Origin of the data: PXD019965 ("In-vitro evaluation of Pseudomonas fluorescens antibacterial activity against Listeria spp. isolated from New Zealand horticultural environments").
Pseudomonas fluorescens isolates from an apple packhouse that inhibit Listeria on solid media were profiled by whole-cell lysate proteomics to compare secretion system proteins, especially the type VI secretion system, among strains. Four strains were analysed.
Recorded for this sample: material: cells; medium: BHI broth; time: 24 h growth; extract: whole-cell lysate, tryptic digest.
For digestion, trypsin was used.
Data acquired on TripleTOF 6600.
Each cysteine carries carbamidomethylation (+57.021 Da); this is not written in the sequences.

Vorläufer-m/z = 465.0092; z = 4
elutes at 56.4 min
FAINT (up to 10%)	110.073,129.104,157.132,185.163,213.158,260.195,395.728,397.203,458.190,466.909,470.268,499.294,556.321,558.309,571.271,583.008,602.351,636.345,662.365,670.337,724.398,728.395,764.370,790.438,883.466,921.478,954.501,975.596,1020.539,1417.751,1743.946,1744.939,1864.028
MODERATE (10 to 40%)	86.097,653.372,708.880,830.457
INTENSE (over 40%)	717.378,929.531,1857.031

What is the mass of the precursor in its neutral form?
Computed: 1856.008 Da. Method: (m/z − 1.00728) × 4.

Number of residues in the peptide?
Residue count: 18.

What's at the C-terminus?
R = arginine.

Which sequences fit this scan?
LAGAKPDAIVMHPGPINR
Estimated confidence: 99%

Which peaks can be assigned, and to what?
86.097 [Imm-L/I]; 110.073 [Imm-H]; 157.132 [a2+]; 395.728 [y7++]; 499.294 [y4+]; 556.321 [y5+]; 558.309 [y16+++]; 636.345 [b7-NH3+]; 653.372 [b7+]; 708.880 [y13++]; 724.398 [b8+]; 728.395 [b15++]; 790.438 [y7+]; 921.478 [y8+]; 1020.539 [y9+]; 1743.946 [y17+]; 1744.939 [y17+ isotope]; 1857.031 [p+]

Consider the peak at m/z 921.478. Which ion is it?
The signal at m/z 921.478 is annotated y8+: the last 8 residues (MHPGPINR), charge 1+.

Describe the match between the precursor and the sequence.
By calculation the m/z is 465.0095, which means an error of -0.7 ppm.